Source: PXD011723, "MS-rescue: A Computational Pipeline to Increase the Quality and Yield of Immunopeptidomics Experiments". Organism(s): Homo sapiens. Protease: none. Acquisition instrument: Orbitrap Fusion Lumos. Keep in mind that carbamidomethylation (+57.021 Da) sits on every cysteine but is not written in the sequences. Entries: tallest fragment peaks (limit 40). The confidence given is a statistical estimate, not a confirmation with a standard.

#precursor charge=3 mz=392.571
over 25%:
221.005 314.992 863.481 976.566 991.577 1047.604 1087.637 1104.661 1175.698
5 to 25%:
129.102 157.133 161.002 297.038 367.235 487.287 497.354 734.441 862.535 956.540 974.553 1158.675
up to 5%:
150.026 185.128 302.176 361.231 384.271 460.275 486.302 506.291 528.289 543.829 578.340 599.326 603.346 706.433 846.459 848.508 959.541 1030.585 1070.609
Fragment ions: 578.340: y4; 706.433: y5 +K; 862.535: y6 +R; 991.577: y7 +E; 1104.661: y8 +L; 185.128: b2 +AL; 129.102: y1-18; 974.553: y7-17; 487.287: y7-18^2; 1087.637: y8-17; 543.829: y8-18^2; 506.291: b8-18^2; 157.133: a2; 1175.698: precursor
Interpretation: ALERKFRQK (confidence 0.99)
Mods: none | Molecular formula: C52H90N18O13 | Explained intensity: 56% | Bond coverage: 5 of 8 | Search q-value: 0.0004 | Neutral mass: 1174.691 Da